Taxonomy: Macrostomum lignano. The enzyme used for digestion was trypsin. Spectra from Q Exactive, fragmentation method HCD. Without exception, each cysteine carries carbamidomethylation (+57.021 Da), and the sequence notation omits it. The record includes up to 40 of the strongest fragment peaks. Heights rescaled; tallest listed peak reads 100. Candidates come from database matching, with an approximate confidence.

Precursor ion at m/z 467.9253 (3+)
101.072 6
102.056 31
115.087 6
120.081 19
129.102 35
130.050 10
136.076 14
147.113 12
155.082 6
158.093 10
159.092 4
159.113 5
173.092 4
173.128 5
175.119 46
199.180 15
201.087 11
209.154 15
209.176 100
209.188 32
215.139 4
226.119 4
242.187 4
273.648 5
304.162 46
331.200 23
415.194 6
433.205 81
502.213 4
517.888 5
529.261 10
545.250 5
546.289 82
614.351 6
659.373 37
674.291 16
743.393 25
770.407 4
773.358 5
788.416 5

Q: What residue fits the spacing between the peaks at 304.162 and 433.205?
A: The step is 129.043; glutamate (E) has residue mass 129.043 and matches it.

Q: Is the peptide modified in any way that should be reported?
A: Nope.

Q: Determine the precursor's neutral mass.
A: The expression (m/z − 1.00728) × 3 evaluates to 1400.754 Da.

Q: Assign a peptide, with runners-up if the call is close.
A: LKATEAELIEER
Match confidence: confident, 99%

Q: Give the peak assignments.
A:
mz,ion
102.056,E immonium
155.082,int(AT-H2O)
158.093,y1-NH3
173.092,int(AT)
175.119,y1
201.087,int(EA)
242.187,b2
273.648,y4++
304.162,y2
415.194,y3-H2O
433.205,y3
529.261,y4-NH3
546.289,y4
614.351,b6
659.373,y5
743.393,b7
770.407,y6-H2O
788.416,y6

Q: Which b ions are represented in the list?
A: b2, b6 and b7.

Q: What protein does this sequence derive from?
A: Ldh_1_C domain-containing protein (A0A1I8F264), residues 320 to 331; it is shared, with other genes numbering 2.

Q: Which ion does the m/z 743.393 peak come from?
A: The ion observed at m/z 743.393 is b7. It represents the first 7 residues (LKATEAE), charge 1+.

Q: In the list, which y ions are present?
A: y1, y2, y3, y4, y5 and y6.